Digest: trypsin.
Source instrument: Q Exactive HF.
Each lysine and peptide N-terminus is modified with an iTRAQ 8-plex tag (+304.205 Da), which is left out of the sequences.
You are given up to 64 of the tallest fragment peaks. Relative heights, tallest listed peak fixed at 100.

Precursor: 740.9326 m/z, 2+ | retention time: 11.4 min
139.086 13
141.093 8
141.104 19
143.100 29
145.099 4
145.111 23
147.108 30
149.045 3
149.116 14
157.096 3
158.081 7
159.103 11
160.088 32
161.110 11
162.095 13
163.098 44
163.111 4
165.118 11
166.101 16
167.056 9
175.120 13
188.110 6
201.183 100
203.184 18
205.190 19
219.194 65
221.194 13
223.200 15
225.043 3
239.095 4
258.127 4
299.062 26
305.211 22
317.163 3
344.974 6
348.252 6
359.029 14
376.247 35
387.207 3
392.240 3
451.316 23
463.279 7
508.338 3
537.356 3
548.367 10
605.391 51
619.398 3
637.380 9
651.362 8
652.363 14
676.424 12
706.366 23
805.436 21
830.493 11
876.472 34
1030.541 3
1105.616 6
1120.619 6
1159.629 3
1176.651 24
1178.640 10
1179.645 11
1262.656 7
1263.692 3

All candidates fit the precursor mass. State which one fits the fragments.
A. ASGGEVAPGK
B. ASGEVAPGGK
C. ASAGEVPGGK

A

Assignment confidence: confident
Peak assignments: 305.211 is intact tag; 348.252 is a1; 376.247 is b1; 451.316 is y1; 463.279 is b2; 508.338 is y2; 605.391 is y3; 676.424 is y4; 706.366 is b5; 805.436 is b6; 876.472 is b7; 1030.541 is b9; 1105.616 is y9